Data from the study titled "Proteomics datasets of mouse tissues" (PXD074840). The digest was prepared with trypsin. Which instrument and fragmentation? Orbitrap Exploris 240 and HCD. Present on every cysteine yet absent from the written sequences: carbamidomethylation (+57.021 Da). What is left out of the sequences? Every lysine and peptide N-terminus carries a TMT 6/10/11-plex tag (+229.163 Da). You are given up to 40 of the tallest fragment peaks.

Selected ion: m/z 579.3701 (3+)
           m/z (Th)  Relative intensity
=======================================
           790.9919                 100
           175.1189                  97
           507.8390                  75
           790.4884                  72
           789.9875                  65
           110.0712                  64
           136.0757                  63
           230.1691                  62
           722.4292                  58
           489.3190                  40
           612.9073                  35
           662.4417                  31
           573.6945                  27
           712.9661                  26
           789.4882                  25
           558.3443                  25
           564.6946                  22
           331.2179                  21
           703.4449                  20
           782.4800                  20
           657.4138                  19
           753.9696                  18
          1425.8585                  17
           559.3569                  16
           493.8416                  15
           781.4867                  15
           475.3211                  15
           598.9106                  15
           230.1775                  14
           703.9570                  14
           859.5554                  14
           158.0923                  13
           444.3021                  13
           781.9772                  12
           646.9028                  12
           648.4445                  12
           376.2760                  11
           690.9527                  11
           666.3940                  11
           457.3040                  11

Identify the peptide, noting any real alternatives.
TLNVKPLVTHR
ID confidence: secure

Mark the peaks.
* 175.1189 = y1
* 507.8390 = b5++
* 110.0712 = imm(H)
* 230.1691 = whole tag
* 722.4292 = y6
* 612.9073 = b7++
* 662.4417 = b8++
* 573.6945 = precursor-NH3+++
* 712.9661 = b9++
* 558.3443 = b3
* 331.2179 = b1
* 703.4449 = y10++
* 657.4138 = b4
* 703.9570 = b9-H2O++
* 158.0923 = y1-NH3
* 444.3021 = b2
* 646.9028 = y9++

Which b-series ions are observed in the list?
b1, b2, b3, b4, b5, b7, b8 and b9.

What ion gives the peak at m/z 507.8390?
mz=507.8390; ion=b5++; description=the first 5 residues (TLNVK), charge 2+

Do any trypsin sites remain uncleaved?
Missed sites: 0.